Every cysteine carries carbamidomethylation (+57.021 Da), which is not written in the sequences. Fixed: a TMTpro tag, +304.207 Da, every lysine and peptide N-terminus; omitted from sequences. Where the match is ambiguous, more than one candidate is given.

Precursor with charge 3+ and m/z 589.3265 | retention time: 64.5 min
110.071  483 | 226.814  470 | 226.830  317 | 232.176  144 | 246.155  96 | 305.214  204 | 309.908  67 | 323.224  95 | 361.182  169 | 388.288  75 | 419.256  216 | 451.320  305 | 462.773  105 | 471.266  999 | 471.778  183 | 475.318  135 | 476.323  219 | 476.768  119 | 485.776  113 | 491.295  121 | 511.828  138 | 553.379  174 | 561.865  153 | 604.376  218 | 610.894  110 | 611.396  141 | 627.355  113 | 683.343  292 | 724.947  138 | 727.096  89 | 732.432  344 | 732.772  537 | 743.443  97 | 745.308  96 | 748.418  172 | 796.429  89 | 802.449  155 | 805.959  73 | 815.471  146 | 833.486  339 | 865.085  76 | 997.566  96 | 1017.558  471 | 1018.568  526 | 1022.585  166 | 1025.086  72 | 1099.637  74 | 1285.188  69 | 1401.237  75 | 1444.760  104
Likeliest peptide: WIQTHIPDPAQR
Assignment confidence: near certain
Formula: C74[13C]7H125N21[15N]2O21
Monoisotopic mass: 1764.9596 Da
Mass error: -1.1 ppm
Share of listed intensity explained: 35%
Protein: ATP-dependent protease La (B9G79_08100, A0A1Z3N7V9)
Taxon: Bdellovibrio bacteriovorus
Precursor neutral mass: 1764.958 Da
Peak annotations: 110.071 = immonium H, 305.214 = cleaved tag, 471.266 = y4, 476.768 = b5-H2O 2+, 485.776 = b5 2+, 491.295 = b1, 604.376 = b2, 683.343 = y6, 732.432 = b3, 796.429 = y7, 815.471 = b4-H2O, 833.486 = b4

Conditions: The sample was prepared from Bdellovibrio bacteriovorus HD100. Recorded for this sample: strain: HD100 and K-12 MG1655; material: cell pellet; genotype: wild type; medium: Ca/HEPES buffer. Digestion of the proteins employed trypsin. Acquisition was done on Orbitrap Fusion Lumos.